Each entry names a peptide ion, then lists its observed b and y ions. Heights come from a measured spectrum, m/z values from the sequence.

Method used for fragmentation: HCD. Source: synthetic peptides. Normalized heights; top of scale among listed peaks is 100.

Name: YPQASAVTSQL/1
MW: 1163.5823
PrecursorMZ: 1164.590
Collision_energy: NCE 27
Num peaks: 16
260.16 5 y2
261.12 4 b2
347.19 4 y3
389.18 9 b3
448.24 7 y4
460.22 25 b4
547.25 21 b5
618.29 53 b6
705.38 7 y7
717.36 100 b7
776.41 6 y8
818.40 35 b8
904.47 8 y9
905.44 17 b9
1001.53 15 y10
1033.49 34 b10

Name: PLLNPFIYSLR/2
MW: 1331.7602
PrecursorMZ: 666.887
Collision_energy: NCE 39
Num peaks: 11
175.12 92 y1
211.14 100 b2
324.23 27 b3
375.24 9 y3
438.27 11 b4
538.30 18 y4
651.38 10 y5
798.45 9 y6
895.50 61 y7
1009.55 24 y8
1122.63 21 y9

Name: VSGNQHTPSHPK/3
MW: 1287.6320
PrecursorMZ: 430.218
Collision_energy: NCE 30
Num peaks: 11
147.11 7 y1
187.11 13 b2
244.17 81 y2
381.22 6 y3
402.21 2 y7^2+
523.26 5 y9^2+
551.77 27 y10^2+
565.31 29 y5
595.29 100 y11^2+
666.36 18 y6
803.42 13 y7

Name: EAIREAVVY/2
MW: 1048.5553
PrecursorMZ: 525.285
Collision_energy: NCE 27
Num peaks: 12
182.08 65 y1
201.09 1 b2
281.15 25 y2
335.68 5 b6^2+
385.21 4 b7^2+
434.75 1 b8^2+
470.27 1 b4
670.35 14 b6
736.40 1 y6
769.42 100 b7
849.48 3 y7
868.49 77 b8

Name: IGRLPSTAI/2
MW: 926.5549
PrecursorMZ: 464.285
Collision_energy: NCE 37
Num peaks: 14
132.10 100 y1
171.11 2 b2
203.14 47 y2
220.65 4 b4^2+
269.18 9 b5^2+
304.19 2 y3
312.70 3 b6^2+
327.21 61 b3
440.30 29 b4
488.27 2 y5
624.38 20 b6
725.43 50 b7
796.47 31 b8
814.48 23 y8

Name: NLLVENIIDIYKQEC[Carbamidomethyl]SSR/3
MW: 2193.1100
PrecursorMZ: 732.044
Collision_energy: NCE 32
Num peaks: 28
175.12 5 y1
228.13 78 b2
262.15 2 y2
341.22 70 b3
349.18 4 y3
440.29 6 b4
447.71 3 y7^2+
509.21 12 y4
529.24 4 y8^2+
569.33 14 b5
585.78 5 y9^2+
638.26 11 y5
643.30 13 y10^2+
699.84 25 y11^2+
756.38 11 y12^2+
766.31 24 y6
796.46 1 b7
813.40 30 y13^2+
877.92 69 y14^2+
894.41 23 y7
923.47 1 b15^2+
927.46 100 y15^2+
984.00 84 y16^2+
1057.47 32 y8
1170.56 14 y9
1285.58 31 y10
1398.67 21 y11
1511.75 1 y12

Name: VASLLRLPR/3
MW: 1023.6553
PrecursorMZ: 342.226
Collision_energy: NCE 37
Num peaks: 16
171.11 13 b2
175.12 56 y1
193.13 1 y3^2+
258.14 1 b3
271.18 8 y4^2+
272.17 42 y2
327.72 10 y5^2+
384.27 13 y6^2+
385.26 43 y3
425.78 1 b8^2+
427.78 56 y7^2+
463.30 100 y8^2+
541.36 25 y4
654.44 7 y5
767.53 1 y6
854.56 1 y7

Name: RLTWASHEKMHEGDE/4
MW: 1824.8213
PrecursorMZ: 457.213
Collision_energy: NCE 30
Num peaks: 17
148.06 32 y1
270.19 12 b2
279.16 4 b4^2+
371.24 24 b3
426.73 3 b7^2+
459.90 4 b11^3+
491.25 4 b8^2+
502.91 6 b12^3+
521.92 8 b13^3+
556.23 5 y9^2+
557.32 8 b4
560.26 100 b14^3+
599.74 7 y10^2+
620.82 4 b10^2+
628.36 7 b5
635.26 8 y11^2+
715.39 9 b6

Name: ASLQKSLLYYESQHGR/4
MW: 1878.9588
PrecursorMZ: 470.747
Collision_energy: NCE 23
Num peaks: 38
159.08 13 b2
175.12 1 y1
185.10 1 y3^2+
232.14 5 y2
249.13 1 y4^2+
272.16 1 b3
292.65 6 y5^2+
292.80 2 y7^3+
308.18 1 b6^2+
347.16 14 y8^3+
357.17 10 y6^2+
364.72 2 b7^2+
369.20 7 y3
384.85 7 y9^3+
400.22 4 b4
421.26 2 b8^2+
438.70 58 y7^2+
494.26 6 y12^3+
497.26 3 y4
502.79 1 b9^2+
520.23 100 y8^2+
528.31 3 b5
536.94 10 y13^3+
574.64 70 y14^3+
576.78 36 y9^2+
584.29 16 y5
603.65 58 y15^3+
615.35 9 b6
633.32 3 y10^2+
676.83 8 y11^2+
713.33 15 y6
728.43 20 b7
740.88 13 y12^2+
804.91 3 y13^2+
841.51 8 b8
876.40 8 y7
1004.58 1 b9
1039.46 1 y8

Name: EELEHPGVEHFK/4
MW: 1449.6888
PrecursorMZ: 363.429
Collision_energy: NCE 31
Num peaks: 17
147.11 48 y1
216.12 9 y3^2+
259.09 5 b2
271.81 18 y7^3+
294.18 57 y2
317.50 13 y8^3+
358.69 13 y6^2+
360.51 3 y9^3+
398.21 16 y10^3+
407.22 100 y7^2+
431.24 49 y3
475.75 12 y8^2+
540.27 6 y9^2+
560.28 32 y4
659.35 16 y5
716.37 82 y6
813.43 92 y7

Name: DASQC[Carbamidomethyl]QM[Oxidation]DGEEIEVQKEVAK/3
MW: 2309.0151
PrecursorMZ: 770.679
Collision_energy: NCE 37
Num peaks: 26
147.11 32 y1
187.07 100 b2
218.15 44 y2
274.10 21 b3
317.22 27 y3
401.25 7 y7^2+
402.16 5 b4
446.26 32 y4
465.77 4 y8^2+
522.31 7 y9^2+
562.19 8 b5
574.36 41 y5
586.83 4 y10^2+
679.86 9 y12^2+
702.41 37 y6
737.38 8 y13^2+
801.48 39 y7
810.89 5 y14^2+
930.53 54 y8
952.31 3 b8
954.94 3 y16^2+
1043.61 21 y9
1172.65 14 y10
1301.69 5 y11
1358.72 10 y12
1473.74 8 y13